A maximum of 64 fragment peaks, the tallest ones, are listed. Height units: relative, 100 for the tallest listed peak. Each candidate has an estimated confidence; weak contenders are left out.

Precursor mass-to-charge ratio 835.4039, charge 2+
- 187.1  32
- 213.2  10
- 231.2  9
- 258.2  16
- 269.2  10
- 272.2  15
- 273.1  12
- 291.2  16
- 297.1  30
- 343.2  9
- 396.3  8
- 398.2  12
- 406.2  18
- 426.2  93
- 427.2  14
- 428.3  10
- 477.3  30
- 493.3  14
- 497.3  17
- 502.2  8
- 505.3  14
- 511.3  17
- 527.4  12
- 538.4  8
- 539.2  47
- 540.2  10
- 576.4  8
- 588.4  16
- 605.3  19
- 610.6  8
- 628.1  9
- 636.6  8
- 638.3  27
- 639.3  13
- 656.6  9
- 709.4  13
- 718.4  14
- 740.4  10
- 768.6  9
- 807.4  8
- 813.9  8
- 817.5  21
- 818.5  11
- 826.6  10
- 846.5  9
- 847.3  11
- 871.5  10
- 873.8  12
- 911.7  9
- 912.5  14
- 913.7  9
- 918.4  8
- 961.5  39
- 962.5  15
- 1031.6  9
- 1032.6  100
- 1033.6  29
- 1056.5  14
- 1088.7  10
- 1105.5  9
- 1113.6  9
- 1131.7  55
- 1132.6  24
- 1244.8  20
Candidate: [-17.0265]-QGAGEIVADQLQADSGK
Match confidence: high
PTMs: cyclisation to pyroglutamate on the N-terminus
Formula: C69H112N20O28
Calculated monoisotopic mass: 1668.7955 Da
Mass error: -1.3 ppm
Explained intensity: 62%
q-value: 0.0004
Stretches of unproven order: Q1-G4, S15-K17
Labelled peaks:
- 187.1  32 (?)
- 213.2  10 (?)
- 231.2  9 (?)
- 258.2  16 (?)
- 269.2  10 (a4)
- 272.2  15 (?)
- 273.1  12 (?)
- 291.2  16 (y3)
- 297.1  30 (b4)
- 343.2  9 (?)
- 396.3  8 (?)
- 398.2  12 (a5)
- 406.2  18 (y4)
- 426.2  93 (b5)
- 427.2  14 (b5 iso1)
- 428.3  10 (?)
- 477.3  30 (y5)
- 493.3  14 (?)
- 497.3  17 (?)
- 502.2  8 (?)
- 505.3  14 (?)
- 511.3  17 (a6)
- 527.4  12 (?)
- 538.4  8 (?)
- 539.2  47 (b6)
- 540.2  10 (b6 iso1)
- 576.4  8 (?)
- 588.4  16 (?)
- 605.3  19 (y6)
- 610.6  8 (?)
- 628.1  9 (?)
- 636.6  8 (?)
- 638.3  27 (b7)
- 639.3  13 (b7 iso1)
- 656.6  9 (?)
- 709.4  13 (b8)
- 718.4  14 (y7)
- 740.4  10 (?)
- 768.6  9 (?)
- 807.4  8 (b9-NH3)
- 813.9  8 (?)
- 817.5  21 (?)
- 818.5  11 (?)
- 826.6  10 (precursor-H2O++)
- 846.5  9 (y8)
- 847.3  11 (?)
- 871.5  10 (?)
- 873.8  12 (?)
- 911.7  9 (?)
- 912.5  14 (?)
- 913.7  9 (?)
- 918.4  8 (?)
- 961.5  39 (y9)
- 962.5  15 (y9 iso1)
- 1031.6  9 (?)
- 1032.6  100 (y10)
- 1033.6  29 (y10 iso1)
- 1056.5  14 (?)
- 1088.7  10 (?)
- 1105.5  9 (?)
- 1113.6  9 (y11-H2O)
- 1131.7  55 (y11)
- 1132.6  24 (y11 iso1)
- 1244.8  20 (y12)

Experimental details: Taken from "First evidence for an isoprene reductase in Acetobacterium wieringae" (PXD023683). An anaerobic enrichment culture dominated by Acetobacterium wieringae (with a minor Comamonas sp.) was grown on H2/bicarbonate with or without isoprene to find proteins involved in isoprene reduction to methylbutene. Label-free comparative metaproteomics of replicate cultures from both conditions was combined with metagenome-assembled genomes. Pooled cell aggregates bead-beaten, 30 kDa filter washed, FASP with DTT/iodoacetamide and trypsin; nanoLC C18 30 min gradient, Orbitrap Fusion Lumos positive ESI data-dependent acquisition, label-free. Sample details: organism: enrichment culture (Acetobacterium wieringae and Comamonas sp.); material: cells; medium: H2/bicarbonate minimal medium; treatment: no isoprene; time: 10 days. The peptides come from proteins digested with trypsin. The measurements used Orbitrap Fusion Lumos as the mass spectrometer and HCD for fragmentation. The fragment scans are low resolution (about ±0.5 m/z).